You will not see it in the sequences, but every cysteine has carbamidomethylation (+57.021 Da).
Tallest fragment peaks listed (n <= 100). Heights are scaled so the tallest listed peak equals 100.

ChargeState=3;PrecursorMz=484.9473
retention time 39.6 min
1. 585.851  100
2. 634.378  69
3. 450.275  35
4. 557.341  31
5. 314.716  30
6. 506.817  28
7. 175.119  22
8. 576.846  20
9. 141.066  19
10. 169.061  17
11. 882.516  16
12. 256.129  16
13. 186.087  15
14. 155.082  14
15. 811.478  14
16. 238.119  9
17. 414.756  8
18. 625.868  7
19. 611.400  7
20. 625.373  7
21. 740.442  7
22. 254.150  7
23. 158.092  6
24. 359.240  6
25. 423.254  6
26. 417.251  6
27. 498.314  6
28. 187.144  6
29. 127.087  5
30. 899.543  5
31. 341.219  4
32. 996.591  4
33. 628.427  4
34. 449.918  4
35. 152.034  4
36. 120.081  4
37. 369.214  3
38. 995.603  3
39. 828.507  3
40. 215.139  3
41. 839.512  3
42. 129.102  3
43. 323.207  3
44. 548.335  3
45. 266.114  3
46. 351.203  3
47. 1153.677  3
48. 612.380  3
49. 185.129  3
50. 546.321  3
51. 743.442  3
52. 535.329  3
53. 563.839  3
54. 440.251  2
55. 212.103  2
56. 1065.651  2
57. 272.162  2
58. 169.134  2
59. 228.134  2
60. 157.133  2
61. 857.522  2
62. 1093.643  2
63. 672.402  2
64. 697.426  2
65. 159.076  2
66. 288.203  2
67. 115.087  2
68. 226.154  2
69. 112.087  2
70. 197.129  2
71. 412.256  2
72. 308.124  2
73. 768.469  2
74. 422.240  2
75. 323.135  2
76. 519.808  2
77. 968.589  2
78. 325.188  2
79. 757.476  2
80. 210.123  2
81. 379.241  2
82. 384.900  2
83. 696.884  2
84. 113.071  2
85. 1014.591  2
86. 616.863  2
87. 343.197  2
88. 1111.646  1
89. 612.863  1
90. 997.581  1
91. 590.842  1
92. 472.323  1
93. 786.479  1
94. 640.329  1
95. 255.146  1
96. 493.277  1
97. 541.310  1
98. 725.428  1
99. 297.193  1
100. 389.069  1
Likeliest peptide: ANPGTLAAEIRALR - 99%
Modified residues: none; Theoretical neutral mass: 1451.8209 Da; Error: -0.5 ppm; Intensity explained: 84%; Precursor neutral mass: 1451.820 Da
Matched peaks: {"y11^2+": 585.85, "y12^2+": 634.38, "y8^2+": 450.28, "y10^2+": 557.34, "y5^2+": 314.72, "y9^2+": 506.82, "y1": 175.12, "y11-H2O^2+": 576.85, "int(GT-H2O)": 141.07, "b2-NH3": 169.06, "y8-NH3": 882.52, "int(PGT)": 256.13, "b2": 186.09, "int(PG)": 155.08, "y7-NH3": 811.48, "int(PGT-H2O)": 238.12, "y7^2+": 414.76, "y12-NH3^2+": 625.87, "y5-NH3": 611.40, "y12-H2O^2+": 625.37, "y6-NH3": 740.44, "int(GTL-H2O)": 254.15, "a2": 158.09, "y3": 359.24, "y12^3+": 423.25, "y4-NH3": 498.31, "int(TL-CO)": 187.14, "int(PG-CO)": 127.09, "y8": 899.54, "y5": 628.43, "int(PGTL)": 369.21, "y9-NH3": 995.60, "y7": 828.51, "int(TL)": 215.14, "y10-H2O^2+": 548.34, "b3-NH3": 266.11, "y11-NH3": 1153.68, "int(LA)": 185.13, "int(PGTLA)": 440.25, "int(NP)": 212.10, "int(GTL)": 272.16, "int(LA-CO)": 157.13, "int(GT)": 159.08, "y2": 288.20, "R-NH3 immonium": 112.09, "int(TL-H2O)": 197.13, "b4-NH3": 323.14, "y6^2+": 379.24, "int(GTLA)": 343.20, "a3": 255.15}

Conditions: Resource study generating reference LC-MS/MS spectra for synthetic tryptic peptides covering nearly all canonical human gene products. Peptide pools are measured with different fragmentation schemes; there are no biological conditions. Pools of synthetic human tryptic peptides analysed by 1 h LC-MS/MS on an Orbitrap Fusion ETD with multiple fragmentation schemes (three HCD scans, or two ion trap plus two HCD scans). Sample details: run type: standard. How were the ions fragmented? By HCD. Material: synthetic peptides.